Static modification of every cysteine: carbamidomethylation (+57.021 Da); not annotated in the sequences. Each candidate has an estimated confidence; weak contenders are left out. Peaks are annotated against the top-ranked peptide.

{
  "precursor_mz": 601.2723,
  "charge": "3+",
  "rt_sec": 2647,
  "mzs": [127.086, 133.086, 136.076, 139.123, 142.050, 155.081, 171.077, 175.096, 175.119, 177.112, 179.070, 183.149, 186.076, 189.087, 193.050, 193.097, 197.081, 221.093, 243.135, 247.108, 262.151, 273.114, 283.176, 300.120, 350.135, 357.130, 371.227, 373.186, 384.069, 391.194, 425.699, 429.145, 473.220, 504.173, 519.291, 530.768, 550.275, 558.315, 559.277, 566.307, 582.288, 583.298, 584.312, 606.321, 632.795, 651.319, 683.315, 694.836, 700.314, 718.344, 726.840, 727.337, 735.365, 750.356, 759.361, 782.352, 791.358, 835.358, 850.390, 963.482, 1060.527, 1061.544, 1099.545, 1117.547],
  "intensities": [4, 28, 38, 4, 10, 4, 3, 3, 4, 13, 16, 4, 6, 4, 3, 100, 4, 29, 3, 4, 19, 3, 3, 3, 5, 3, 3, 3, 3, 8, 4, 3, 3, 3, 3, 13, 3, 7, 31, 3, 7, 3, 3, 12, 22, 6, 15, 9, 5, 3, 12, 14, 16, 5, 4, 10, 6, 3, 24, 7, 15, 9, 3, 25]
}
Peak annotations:
y1 +R	175.119
y2 +S	262.151
y3 +E	391.194
y4 +K	519.291
y5 +S	606.321
y6 +E	735.365
y7 +D	850.390
y7^2+	425.699
y8 +I	963.482
y9 +P	1060.527
y9^2+	530.768
y10 +G	1117.547
y10^2+	559.277
y11^2+ +M[Oxidation]	632.795
y12^2+ +T	683.315
y13^2+ +S	726.840
y14^2+ +E	791.358
b2 +GY	221.093
b3 +E	350.135
y3-H2O	373.186
y10-H2O	1099.545
y10-H2O^2+	550.275
y12-CH4SO^2+	651.319
y13-CH4SO^2+	694.836
y14-CH4SO^2+	759.361
y14-H2O^2+	782.352
a2	193.097
int. GP-CO	127.086
int. GP	155.081
int. ST-H2O	171.077
int. ST	189.087
imm. Y	136.076
y13^2+ M+1	727.337
Interpretation: GYESTM[Oxidation]GPIDESKESR, 0.99
Modified residues: oxidation on M6 | Calculated monoisotopic mass: 1800.7836 Da | Precursor mass error: +6.4 ppm | Explained intensity: 73% | Cleavages seen: 14 of 15 | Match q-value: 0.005 | Order taken from the database: G1-Y2

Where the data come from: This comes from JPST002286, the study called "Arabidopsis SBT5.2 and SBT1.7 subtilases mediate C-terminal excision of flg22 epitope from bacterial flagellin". Proteins were proteolysed with trypsin. Fragmentation was carried out by HCD, with Q Exactive as the instrument.